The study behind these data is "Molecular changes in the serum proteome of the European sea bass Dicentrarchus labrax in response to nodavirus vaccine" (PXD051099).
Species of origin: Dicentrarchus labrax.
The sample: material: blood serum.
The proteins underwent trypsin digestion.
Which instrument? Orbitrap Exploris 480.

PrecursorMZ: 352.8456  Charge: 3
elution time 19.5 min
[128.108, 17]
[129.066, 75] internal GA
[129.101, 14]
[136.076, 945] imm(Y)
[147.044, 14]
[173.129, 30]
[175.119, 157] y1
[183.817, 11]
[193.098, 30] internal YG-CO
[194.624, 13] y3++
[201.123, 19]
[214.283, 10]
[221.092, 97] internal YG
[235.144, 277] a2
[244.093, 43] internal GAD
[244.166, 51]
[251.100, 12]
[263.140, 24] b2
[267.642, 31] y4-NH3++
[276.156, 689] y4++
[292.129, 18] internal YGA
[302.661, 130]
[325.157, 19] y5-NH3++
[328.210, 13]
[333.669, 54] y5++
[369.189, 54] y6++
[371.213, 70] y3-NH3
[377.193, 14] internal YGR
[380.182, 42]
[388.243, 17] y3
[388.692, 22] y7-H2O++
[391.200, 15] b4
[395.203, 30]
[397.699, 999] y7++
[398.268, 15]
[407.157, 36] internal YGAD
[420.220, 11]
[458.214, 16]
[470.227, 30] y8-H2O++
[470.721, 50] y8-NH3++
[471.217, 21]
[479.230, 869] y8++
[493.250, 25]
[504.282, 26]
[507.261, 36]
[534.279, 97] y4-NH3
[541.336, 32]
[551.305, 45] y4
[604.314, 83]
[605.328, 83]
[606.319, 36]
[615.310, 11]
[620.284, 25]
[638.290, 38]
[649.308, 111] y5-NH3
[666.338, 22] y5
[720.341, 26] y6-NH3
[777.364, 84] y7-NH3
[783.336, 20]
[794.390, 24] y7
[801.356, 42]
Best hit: VYGADYGRR 99%
PTMs: none | Chemical formula: C46H69N15O14 | Precursor error: +0.1 ppm | Bonds covered: 7 of 8 | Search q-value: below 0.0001 | Observed mass: 1055.515 Da | Residues whose order the peaks leave open: G7-R8